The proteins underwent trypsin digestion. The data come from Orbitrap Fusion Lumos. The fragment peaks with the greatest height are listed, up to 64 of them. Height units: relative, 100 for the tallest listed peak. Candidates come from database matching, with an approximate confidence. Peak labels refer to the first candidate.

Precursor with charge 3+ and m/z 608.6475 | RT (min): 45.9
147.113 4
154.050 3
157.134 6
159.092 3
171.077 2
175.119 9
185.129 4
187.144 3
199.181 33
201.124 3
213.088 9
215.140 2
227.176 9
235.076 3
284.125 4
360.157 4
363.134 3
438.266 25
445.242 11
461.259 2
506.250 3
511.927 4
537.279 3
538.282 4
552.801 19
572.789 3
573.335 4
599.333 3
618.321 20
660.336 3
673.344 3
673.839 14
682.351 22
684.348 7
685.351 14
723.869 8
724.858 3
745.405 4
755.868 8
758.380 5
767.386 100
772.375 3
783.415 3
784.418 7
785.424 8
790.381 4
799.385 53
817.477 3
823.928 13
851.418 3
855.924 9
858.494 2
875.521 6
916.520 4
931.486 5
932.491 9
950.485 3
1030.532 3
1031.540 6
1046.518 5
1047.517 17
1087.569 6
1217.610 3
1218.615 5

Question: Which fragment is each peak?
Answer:
175.119: y1
875.521: y7
438.266: y7 2+
552.801: y10 2+
618.321: y11 2+
682.351: y12 2+
755.868: y13 2+
799.385: y14 2+
855.924: y15 2+
227.176: b2
461.259: y3-NH3
858.494: y7-NH3
1087.569: y10-NH3
1218.615: y11-NH3
673.344: y12-H2O 2+
673.839: y12-NH3 2+
723.869: y13-CH4SO 2+
767.386: y14-CH4SO 2+
790.381: y14-H2O 2+
823.928: y15-CH4SO 2+
199.181: a2
201.124: internal IS
235.076: internal SM(+15.99)
363.134: internal SM(+15.99)Q

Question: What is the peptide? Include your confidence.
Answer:
#1 IISM(+15.99)QMGGDLGQVFRR - confident, 99%

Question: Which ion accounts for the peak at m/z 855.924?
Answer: m/z 855.924 is due to y15 2+, that is, the last 15 residues (ISMQMGGDLGQVFRR), charge 2+.

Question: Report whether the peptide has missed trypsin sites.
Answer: missed=1; after R15.

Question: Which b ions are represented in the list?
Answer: b2.